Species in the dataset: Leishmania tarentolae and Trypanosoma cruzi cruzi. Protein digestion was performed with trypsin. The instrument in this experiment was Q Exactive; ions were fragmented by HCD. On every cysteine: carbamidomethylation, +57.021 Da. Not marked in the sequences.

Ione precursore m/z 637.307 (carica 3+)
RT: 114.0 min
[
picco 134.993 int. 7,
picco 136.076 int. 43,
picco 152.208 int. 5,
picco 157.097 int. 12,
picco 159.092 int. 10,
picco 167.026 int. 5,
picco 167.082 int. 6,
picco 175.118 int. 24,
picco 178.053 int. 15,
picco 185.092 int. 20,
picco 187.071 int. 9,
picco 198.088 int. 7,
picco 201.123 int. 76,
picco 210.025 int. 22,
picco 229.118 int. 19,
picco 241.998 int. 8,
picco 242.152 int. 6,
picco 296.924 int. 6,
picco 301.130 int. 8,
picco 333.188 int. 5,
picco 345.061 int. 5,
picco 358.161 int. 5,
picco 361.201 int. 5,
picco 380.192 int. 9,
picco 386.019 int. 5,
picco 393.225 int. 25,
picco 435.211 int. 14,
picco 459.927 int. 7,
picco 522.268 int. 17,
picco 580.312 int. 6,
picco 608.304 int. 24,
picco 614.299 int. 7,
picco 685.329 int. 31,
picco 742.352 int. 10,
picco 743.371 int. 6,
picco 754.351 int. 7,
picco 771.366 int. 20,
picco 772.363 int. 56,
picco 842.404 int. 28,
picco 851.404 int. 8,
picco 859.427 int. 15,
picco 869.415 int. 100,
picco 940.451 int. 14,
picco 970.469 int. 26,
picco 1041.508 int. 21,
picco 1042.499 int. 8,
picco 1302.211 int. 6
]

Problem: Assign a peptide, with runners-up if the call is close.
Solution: DLELHYAQAPSYEAFR [near certain]

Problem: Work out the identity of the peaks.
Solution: y7 at 869.415, a2 at 201.123, y6 at 772.363, immonium Y at 136.076, y5 at 685.329, b7 at 842.404, b8 at 970.469, y3 at 393.225, b5 at 608.304, y1 at 175.118, b9 at 1041.508, b6 at 771.366, PS internal at 185.092, b2 at 229.118, y4 at 522.268, y8 at 940.451, y7²⁺ at 435.211, PS-CO internal at 157.097, ELH internal at 380.192, y7-H2O at 851.404, HY internal at 301.130, y6-H2O at 754.351, a5 at 580.312, PS-H2O internal at 167.082, a6 at 743.371, b3 at 358.161